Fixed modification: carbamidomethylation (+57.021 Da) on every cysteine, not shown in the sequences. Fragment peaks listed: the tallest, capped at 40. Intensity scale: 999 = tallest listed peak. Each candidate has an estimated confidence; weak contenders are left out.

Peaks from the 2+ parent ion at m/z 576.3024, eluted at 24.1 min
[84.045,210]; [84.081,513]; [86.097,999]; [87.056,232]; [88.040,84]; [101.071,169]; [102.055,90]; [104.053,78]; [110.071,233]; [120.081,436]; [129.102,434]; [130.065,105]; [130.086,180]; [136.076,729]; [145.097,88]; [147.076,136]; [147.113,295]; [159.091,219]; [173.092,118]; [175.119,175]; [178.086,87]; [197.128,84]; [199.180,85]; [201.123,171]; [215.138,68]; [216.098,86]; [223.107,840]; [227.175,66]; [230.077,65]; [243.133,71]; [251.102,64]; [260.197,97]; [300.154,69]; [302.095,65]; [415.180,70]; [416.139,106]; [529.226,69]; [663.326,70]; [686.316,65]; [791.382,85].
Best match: SYNDGEIIIK
Est. probability: 90%
Chemical formula: C51H82N12O18
Theoretical neutral mass: 1150.5870 Da
Mass error: +2.8 ppm
Matched intensity: 68%
From protein: cAMP-dependent protein kinase regulatory subunit (PF3D7_1223100, Q7KQK0)
Organism: Plasmodium falciparum
Observed mass: 1150.590 Da
Residues whose order the peaks leave open: S1-Y2, N3-I8
Identified fragments:
84.045  imm(E-H2O)
84.081  imm(K-NH3)
86.097  imm(L/I)
87.056  imm(N)
88.040  imm(D)
102.055  imm(E)
129.102  y(1)-H2O
130.086  y(1)-NH3
136.076  imm(Y)
147.113  y(1)
199.180  internal II-CO
215.138  internal EI-CO
223.107  a(2)
227.175  internal II
230.077  internal ND
243.133  internal EI
251.102  b(2)
260.197  y(2)
300.154  internal GEI
415.180  internal DGEI
416.139  internal NDGE

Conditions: The sample was taken from Plasmodium falciparum 3D7. Experimental condition: genotype: episomal PfRbx1-myc expression; treatment: Myc-Trap immunoprecipitation; extract: anti-Myc immunoprecipitate eluate. The protease used was trypsin. Which instrument and fragmentation? Q Exactive HF and HCD.